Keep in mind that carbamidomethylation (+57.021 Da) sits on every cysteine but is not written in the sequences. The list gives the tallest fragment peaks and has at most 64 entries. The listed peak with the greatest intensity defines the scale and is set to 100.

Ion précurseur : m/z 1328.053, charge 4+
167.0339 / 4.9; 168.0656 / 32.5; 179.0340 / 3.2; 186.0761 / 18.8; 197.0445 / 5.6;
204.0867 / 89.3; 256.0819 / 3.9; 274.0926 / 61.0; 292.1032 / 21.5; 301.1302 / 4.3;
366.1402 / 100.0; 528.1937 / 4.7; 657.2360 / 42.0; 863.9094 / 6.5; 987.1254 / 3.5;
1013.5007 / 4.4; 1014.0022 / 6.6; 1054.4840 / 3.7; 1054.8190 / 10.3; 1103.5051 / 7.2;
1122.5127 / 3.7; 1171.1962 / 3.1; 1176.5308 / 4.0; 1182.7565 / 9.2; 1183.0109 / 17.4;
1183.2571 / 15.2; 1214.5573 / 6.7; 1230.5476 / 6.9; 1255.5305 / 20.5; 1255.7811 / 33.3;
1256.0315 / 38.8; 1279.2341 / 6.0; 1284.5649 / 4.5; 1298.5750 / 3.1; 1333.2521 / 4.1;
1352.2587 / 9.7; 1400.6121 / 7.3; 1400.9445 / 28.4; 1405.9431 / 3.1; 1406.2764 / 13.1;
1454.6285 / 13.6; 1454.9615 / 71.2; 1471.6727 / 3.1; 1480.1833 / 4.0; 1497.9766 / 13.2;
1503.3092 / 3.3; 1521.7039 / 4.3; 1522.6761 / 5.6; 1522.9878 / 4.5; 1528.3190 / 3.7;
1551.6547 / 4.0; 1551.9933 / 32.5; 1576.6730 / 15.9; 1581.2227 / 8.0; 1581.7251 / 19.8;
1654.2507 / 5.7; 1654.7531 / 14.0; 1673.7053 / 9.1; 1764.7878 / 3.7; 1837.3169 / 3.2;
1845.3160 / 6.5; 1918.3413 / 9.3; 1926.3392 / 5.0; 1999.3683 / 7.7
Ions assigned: nothing assigned
Leading candidate: unknown
Measured neutral mass: 5308.183 Da

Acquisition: Sample: Homo sapiens. Conditions of this sample: material: blood plasma IgG; clinical group: healthy control. Digestion enzyme: trypsin. Which instrument and fragmentation? Orbitrap Fusion Lumos and HCD.